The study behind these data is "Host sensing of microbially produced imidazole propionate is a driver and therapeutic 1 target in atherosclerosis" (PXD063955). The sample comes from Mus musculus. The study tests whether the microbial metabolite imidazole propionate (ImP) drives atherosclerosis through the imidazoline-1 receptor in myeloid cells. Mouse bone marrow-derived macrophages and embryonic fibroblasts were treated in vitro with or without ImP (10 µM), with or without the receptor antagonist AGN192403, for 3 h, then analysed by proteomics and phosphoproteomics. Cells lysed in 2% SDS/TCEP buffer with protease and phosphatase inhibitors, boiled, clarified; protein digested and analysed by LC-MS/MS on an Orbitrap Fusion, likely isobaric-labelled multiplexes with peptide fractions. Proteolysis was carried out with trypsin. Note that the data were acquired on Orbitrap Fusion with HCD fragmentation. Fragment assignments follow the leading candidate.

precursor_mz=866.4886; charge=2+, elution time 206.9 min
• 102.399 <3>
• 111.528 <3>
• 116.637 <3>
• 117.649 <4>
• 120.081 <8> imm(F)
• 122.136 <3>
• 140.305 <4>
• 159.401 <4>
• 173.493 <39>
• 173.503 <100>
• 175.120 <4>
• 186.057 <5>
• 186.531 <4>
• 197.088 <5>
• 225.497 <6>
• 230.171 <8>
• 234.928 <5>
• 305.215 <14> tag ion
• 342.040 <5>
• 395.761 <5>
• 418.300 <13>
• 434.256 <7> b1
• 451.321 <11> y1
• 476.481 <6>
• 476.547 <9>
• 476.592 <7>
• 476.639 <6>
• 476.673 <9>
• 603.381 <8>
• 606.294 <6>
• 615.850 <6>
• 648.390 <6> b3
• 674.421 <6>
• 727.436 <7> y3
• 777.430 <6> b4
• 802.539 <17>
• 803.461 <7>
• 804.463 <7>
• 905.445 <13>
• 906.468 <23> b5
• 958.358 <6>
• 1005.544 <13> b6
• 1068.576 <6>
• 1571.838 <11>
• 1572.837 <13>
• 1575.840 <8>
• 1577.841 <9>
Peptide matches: {"[TMTpro]-ETLEEVFEK[TMTpro]": 0.99}
Chemical formula: C66[13C]14H128N12[15N]4O25
Theoretical neutral mass: 1730.9588 Da
Bonds covered: 6 of 8
Protein match: Nucleolin (Ncl, P09405)
Residues: 501-509
Protein's organism: Mus musculus
Stretches of unproven order: T2-L3, F7-E8
Probable second peptide in the scan: [TMTpro]-GLGAAEFGGAAGEVEAPGETFAQR/3 at m/z 866.11, with y1 175.120, b4 603.381, b5 674.421, b6 803.461, y8 905.445